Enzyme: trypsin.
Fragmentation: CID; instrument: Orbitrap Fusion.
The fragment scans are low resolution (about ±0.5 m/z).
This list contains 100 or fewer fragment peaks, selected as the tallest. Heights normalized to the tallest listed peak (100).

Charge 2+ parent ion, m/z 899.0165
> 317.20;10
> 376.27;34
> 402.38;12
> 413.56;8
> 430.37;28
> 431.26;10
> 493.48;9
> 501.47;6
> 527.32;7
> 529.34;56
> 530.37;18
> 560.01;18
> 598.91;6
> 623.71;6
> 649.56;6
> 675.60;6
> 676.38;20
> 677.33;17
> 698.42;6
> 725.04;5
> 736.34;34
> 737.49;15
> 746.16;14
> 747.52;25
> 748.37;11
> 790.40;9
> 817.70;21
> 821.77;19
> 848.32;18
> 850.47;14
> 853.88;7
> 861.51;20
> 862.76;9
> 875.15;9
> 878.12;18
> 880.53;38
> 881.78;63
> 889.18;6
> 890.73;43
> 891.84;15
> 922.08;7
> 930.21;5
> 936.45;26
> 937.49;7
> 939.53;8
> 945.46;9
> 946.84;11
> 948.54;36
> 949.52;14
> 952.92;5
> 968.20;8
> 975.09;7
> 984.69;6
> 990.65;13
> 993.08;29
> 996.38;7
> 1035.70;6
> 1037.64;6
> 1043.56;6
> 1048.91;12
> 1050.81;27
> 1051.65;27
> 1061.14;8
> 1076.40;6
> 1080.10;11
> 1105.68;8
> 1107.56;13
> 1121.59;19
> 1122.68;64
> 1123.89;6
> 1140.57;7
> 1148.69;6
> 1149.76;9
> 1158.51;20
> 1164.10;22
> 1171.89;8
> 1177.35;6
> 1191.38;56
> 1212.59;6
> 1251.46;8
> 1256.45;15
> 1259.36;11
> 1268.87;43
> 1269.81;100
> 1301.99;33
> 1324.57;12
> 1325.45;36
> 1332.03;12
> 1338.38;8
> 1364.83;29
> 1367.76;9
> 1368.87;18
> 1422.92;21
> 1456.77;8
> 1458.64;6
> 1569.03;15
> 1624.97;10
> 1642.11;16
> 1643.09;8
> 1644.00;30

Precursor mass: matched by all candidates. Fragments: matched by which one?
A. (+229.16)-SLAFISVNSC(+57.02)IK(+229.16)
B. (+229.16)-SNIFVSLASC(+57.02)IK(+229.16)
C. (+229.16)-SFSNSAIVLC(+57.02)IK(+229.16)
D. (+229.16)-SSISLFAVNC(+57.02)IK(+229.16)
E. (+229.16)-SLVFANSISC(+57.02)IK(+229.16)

Best fit: E
b and y ion matches: 13 for A, 9 for B, 9 for C, 5 for D and 17 for E.

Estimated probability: 0.99
Fragment ions: 317.20 -> b1 | 376.27 -> y1 | 402.38 -> a2 | 430.37 -> b2 | 431.26 -> b2 iso1 | 501.47 -> a3 | 529.34 -> b3 | 530.37 -> b3 iso1 | 649.56 -> y3 | 676.38 -> b4 | 736.34 -> y4 | 737.49 -> y4 iso1 | 747.52 -> b5 | 748.37 -> b5 iso1 | 861.51 -> b6 | 936.45 -> y6 | 937.49 -> y6 iso1 | 948.54 -> b7 | 949.52 -> b7 iso1 | 1043.56 -> b8-H2O | 1050.81 -> y7 | 1121.59 -> y8 | 1148.69 -> b9 | 1268.87 -> y9 | 1367.76 -> y10